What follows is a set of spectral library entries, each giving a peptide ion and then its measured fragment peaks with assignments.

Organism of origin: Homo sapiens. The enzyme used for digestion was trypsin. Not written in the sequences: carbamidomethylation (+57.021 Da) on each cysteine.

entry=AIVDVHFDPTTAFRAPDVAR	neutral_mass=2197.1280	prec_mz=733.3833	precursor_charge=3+
# ProductMz|relative abundance|label
143.118|34|internal VA-CO
145.061|19|
147.113|38|
157.133|199|a2
159.092|24|
166.086|110|
171.112|18|internal VA
173.129|17|
175.119|82|y1
185.128|156|b2
185.162|24|
187.109|37|internal VD-CO
187.144|152|
201.123|20|
215.103|49|internal VD
215.139|60|
235.107|21|
237.135|24|internal VH
240.134|28|
246.127|56|
253.118|63|
274.121|18|
284.196|23|b3
314.169|34|internal VDV
345.225|149|y3
349.149|23|
399.224|109|b4
400.159|34|internal HFD
451.226|17|internal VDVH
557.306|27|y5
563.367|25|
628.336|18|y6
629.344|25|
635.347|31|b6
639.661|26|
672.016|24|
713.328|27|
770.397|38|
850.412|21|
897.440|69|b8
914.475|19|y8-NH3
936.473|23|
959.995|21|
965.946|54|
1039.522|26|
1153.584|20|
1283.672|31|
1284.652|17|
1301.696|999|y12
1356.635|36|
1416.721|171|y13
1563.792|488|y14
1641.789|39|
1700.849|868|y15
1755.891|26|
1799.919|224|y16
1805.911|52|
1853.915|75|b17
1869.902|28|
1914.944|398|y17
1920.007|75|
1983.004|72|
2014.017|169|y18
2198.131|408|prec
ID confidence: very strong

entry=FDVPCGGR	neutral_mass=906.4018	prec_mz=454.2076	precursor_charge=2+
# ProductMz|relative abundance|label
143.117|14|
147.113|24|
158.092|16|y1-NH3
173.129|40|
175.119|79|y1
180.102|13|
191.118|22|
201.124|40|
217.098|43|
217.136|16|
230.096|12|internal PC-CO
235.108|134|a2
251.068|25|
258.091|24|internal PC
263.103|312|b2
289.162|29|y3
339.183|14|
363.119|21|
418.263|11|
437.223|14|
449.192|96|y4
486.212|20|
496.299|17|
529.218|45|y5-NH3
546.245|999|y5
595.365|18|
645.312|171|y6
708.451|37|
760.342|111|y7
907.463|92|
ID confidence: very strong

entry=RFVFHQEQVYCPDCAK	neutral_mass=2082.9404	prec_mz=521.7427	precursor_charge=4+
# ProductMz|relative abundance|label
143.118|93|
147.113|178|y1
155.082|64|
158.092|66|
173.092|84|
175.119|428|
183.113|66|
185.165|216|
187.109|64|
197.129|79|
201.124|102|y2-NH3
207.113|81|
212.103|150|
213.087|115|
229.119|62|
233.092|118|
251.068|106|
272.186|188|
278.114|79|
295.635|62|y5 2+
300.061|67|
301.059|145|
303.175|123|
352.705|79|
373.118|99|internal CPD
378.182|127|y3
437.215|66|
489.256|145|
492.744|96|
507.751|91|
510.268|110|
524.256|77|
550.311|120|b4
572.308|111|
589.281|63|
590.260|638|y5
601.329|214|
625.297|124|
626.311|127|
627.339|175|
659.366|70|
671.325|122|
687.375|495|b5
702.377|88|
703.391|62|
746.382|111|
750.298|76|y6
773.387|81|
774.384|173|
813.420|78|
815.433|405|b6
830.434|143|
887.420|72|
888.438|127|
901.408|236|
931.426|62|
944.475|739|b7
961.501|316|
984.472|136|
985.480|315|
985.490|287|
1055.517|76|b8-NH3
1072.535|999|b8
1171.604|167|b9
ID confidence: very strong

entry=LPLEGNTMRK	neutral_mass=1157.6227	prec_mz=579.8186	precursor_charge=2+
# ProductMz|relative abundance|label
143.118|42|
147.113|126|y1
149.045|58|
157.097|169|
158.093|71|
159.093|38|
173.129|45|
175.119|320|
183.149|268|a2
185.092|119|
186.089|42|
201.124|35|
204.134|42|
205.097|41|
211.144|234|b2
215.139|71|
227.102|37|
243.134|45|
249.053|87|
251.067|134|
258.145|46|
262.140|137|
272.173|40|
285.009|54|
286.142|113|
288.648|43|
304.162|47|
338.184|61|
355.069|115|
357.068|151|
363.122|46|
375.225|42|
388.118|61|
423.217|87|
439.231|68|
474.748|44|y8 2+
514.766|83|y9-NH3 2+
516.261|54|
547.253|65|
560.279|46|
562.301|47|
563.283|39|
570.302|35|
571.309|104|prec-NH3 2+
576.290|178|
675.359|161|
689.323|115|
706.370|196|y6
707.339|59|
748.376|86|
760.358|429|
774.426|131|
789.385|42|
820.398|68|
835.408|478|y7
845.427|566|
873.441|162|
899.449|36|
903.469|101|
917.454|122|
918.432|112|
948.493|438|y8
974.477|74|
1045.546|999|y9
ID confidence: very strong

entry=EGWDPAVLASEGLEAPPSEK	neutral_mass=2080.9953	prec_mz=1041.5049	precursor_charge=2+
# ProductMz|relative abundance|label
141.102|36|internal PA-CO
147.113|19|y1
159.092|148|immonium W
169.097|104|internal PA
175.119|52|
187.088|27|
219.174|35|
244.107|16|internal GW
251.066|18|
268.165|104|internal PAV
284.124|44|internal DPA
302.113|26|internal WD
355.141|79|b3-H2O
373.151|26|b3
381.249|44|internal PAVL
383.192|26|internal DPAV
397.208|34|
411.187|33|internal PPSE
424.161|33|
429.196|34|internal EGLE
452.288|30|internal PAVLA
460.237|66|y4
470.165|71|b4-H2O
488.175|87|b4
539.287|57|y5-H2O
557.293|999|y5
567.211|67|b5-H2O
569.265|29|
587.263|22|
628.333|202|y6
638.258|59|b6-H2O
656.270|53|b6
682.341|19|
727.340|23|a7
737.336|39|b7-H2O
739.360|21|y7-H2O
753.386|23|
755.336|186|b7
757.371|56|y7
771.378|18|
827.415|15|
868.419|97|b8
870.447|28|y8
913.388|20|
927.478|148|y9
939.463|36|b9
967.502|21|
1006.462|28|
1009.525|42|
1038.551|31|
1039.532|18|
1056.518|80|y10
1143.550|240|y11
1214.582|224|y12
1327.672|507|y13
1336.650|15|
1360.646|15|
1364.642|69|
1426.753|67|y14
1427.726|44|
1497.782|55|y15
1594.825|252|y16
1596.815|28|
2082.046|644|
ID confidence: very strong